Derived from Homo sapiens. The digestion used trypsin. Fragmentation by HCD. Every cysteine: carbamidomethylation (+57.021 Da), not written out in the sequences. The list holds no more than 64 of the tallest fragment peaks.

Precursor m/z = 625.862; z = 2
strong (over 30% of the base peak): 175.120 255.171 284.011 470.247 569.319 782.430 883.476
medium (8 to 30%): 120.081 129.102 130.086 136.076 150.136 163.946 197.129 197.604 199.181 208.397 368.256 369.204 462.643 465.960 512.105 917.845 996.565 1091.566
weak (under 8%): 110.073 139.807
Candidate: [+42.0106]-VLLTNVVTGHR
Conf.: very strong, 99%
Mods: acetylation on the N-terminus | Theoretical neutral mass: 1249.7143 Da | Explained intensity: 66% | Cleavages seen: 7 of 10 | Protein: DDB1- and CUL4-associated factor 4 (DCAF4, Q8WV16) | Residues: 308-318 | Taxon: Homo sapiens | Order taken from the database: V1-L2, N5-V6, G9-H10
Fragment ions: 883.476 is y_8 | 782.430 is y_7 | 255.171 is b_2 | 569.319 is y_5 | 175.120 is y_1 | 470.247 is y_4 | 996.565 is y_9 | 368.256 is b_3 | 369.204 is y_3 | 110.073 is imm H